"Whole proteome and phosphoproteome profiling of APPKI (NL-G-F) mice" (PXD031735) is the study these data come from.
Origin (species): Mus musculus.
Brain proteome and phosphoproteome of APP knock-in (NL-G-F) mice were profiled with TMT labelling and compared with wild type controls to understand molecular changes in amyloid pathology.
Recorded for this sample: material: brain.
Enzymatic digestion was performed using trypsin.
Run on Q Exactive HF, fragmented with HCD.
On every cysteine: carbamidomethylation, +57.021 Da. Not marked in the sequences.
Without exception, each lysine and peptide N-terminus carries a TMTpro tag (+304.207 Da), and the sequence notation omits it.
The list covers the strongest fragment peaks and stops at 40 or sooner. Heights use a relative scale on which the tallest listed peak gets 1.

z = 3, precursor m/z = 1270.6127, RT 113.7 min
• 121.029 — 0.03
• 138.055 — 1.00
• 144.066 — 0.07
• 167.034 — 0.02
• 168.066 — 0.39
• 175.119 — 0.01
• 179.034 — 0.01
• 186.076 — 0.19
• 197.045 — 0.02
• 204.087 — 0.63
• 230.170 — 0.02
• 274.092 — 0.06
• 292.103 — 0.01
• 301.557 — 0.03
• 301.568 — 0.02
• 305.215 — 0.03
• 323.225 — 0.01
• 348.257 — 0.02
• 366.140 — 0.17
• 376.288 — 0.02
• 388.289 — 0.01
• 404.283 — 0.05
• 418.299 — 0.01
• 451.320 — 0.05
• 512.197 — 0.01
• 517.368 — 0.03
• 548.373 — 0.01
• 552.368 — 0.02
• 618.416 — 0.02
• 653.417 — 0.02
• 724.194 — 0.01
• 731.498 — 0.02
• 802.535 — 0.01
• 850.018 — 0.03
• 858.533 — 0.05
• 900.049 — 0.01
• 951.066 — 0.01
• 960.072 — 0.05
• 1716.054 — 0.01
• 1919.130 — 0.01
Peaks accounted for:
451.320 y(1) +K
552.368 y(2) +T
653.417 y(3) +T
404.283 b(1) +V
517.368 b(2) +L
618.416 b(3) +T
731.498 b(4) +L
802.535 b(5) +A
376.288 a(1)
138.055 HexNAc fragment oxonium
144.066 HexNAc fragment oxonium
168.066 HexNAc-2H2O oxonium
186.076 HexNAc-H2O oxonium
204.087 HexNAc oxonium
366.140 HexHexNAc oxonium
512.197 HexHexNAcFuc oxonium
858.533 Y0(2+)
960.072 Y1(2+)
1716.054 Y0
1919.130 Y1
305.215 whole tag
Top candidate: VLTLANFTTK, glycosylated (about 2093 Da of glycan, composition uncertain), taking the precursor as the M+1 isotope peak (90%)
Neutral mass: 3808.816 Da